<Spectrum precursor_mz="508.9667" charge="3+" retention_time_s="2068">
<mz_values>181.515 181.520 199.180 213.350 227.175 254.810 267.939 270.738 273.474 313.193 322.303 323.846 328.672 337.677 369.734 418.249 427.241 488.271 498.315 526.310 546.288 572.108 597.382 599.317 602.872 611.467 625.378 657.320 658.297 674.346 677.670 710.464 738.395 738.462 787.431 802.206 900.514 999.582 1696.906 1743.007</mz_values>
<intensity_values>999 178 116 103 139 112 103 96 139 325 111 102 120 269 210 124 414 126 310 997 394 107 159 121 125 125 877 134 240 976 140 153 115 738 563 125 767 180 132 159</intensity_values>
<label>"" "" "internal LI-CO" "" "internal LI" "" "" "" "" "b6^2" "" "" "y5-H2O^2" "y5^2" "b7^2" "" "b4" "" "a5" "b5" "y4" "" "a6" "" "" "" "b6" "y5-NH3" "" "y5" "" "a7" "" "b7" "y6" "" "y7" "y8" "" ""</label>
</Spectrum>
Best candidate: RAAQVVLIQEEIR
Confidence: 99%
PTMs: none | Monoisotopic mass: 1523.8784 Da | Share of listed intensity explained: 69% | Bonds covered: 6 of 12 | From protein: Cilia- and flagella-associated protein 43 (CHLRE_08g374700v5, A0A2K3DHL8) | Organism: Chlamydomonas reinhardtii | Precursor neutral mass: 1523.878 Da

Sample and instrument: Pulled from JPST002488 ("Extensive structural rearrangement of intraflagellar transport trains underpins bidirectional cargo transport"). Sample species: Chlamydomonas reinhardtii. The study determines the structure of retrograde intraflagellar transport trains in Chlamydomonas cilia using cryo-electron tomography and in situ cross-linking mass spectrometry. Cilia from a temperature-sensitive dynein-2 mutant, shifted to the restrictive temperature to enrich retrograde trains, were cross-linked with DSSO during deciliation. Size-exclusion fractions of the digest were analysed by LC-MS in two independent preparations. Recorded for this sample: strain: CC-4422 (dhc1b-3, mt+); genotype: dhc1b-3 temperature-sensitive dynein-2 heavy chain mutant; material: cilia; treatment: 34 °C for 10 hours, in situ DSSO cross-linking; medium: Tris-acetate-phosphate (TAP); extract: DSSO cross-linked peptides, size exclusion chromatography fraction; fraction: SEC C4. Digestion of the proteins employed trypsin. These spectra were measured on Orbitrap Eclipse.